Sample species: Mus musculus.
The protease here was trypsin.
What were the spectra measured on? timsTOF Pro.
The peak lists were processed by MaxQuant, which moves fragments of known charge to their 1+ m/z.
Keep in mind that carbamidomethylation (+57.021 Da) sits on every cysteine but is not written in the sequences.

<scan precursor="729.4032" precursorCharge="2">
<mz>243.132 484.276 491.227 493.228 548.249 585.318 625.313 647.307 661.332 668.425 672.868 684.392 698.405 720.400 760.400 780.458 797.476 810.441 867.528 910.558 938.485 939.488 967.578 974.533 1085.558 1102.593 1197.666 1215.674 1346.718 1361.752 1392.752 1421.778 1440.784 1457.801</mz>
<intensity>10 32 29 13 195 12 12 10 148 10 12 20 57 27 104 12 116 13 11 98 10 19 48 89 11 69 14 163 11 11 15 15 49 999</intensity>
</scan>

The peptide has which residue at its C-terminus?
K, that is, lysine.

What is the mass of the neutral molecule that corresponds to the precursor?
That works out to 1456.792 Da: (m/z − 1.00728) × 2.

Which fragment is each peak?
b2 at 243.132 | b4 at 484.276 | y4 at 491.227 | y5 at 548.249 | y6 at 661.332 | y11^2+ at 672.868 | b5 at 698.405 | precursor-18^2+ at 720.400 | y7 at 760.400 | b6 at 797.476 | b7 at 910.558 | b8 at 967.578 | y8 at 974.533 | y9-17 at 1085.558 | y9 at 1102.593 | y10-18 at 1197.666 | y10 at 1215.674 | precursor at 1457.801

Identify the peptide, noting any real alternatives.
  IELQK(hib)VLGPSCK | 90%

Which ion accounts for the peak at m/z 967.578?
The peak at m/z 967.578 is b8: the first 8 residues (IELQKVLG), charge 1+.